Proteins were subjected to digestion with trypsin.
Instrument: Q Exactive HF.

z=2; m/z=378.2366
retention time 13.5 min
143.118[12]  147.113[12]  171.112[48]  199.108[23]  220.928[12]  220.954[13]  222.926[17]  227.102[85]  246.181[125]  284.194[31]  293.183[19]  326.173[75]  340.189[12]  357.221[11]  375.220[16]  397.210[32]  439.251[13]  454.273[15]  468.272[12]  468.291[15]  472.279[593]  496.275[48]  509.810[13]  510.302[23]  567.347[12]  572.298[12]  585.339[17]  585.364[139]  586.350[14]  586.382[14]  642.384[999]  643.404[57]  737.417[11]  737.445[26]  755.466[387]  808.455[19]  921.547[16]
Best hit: IGLPEVK, 99%
Elemental formula: C35H62N8O10; Share of listed intensity explained: 89%; Measured neutral mass: 754.459 Da
Interpreted peaks: 147.11 -> y1 +K | 246.18 -> y2 +V | 375.22 -> y3 +E | 472.28 -> y4 +P | 585.36 -> y5 +L | 293.18 -> y5²⁺ | 642.38 -> y6 +G | 171.11 -> b2 +IG | 284.19 -> b3 +L | 510.30 -> b5 +PE | 454.27 -> y4-H2O | 567.35 -> y5-H2O | 143.12 -> a2 | 755.47 -> prec | 199.11 -> int. PE-CO | 227.10 -> int. PE | 326.17 -> int. PEV | 340.19 -> int. LPE | 397.21 -> int. GLPE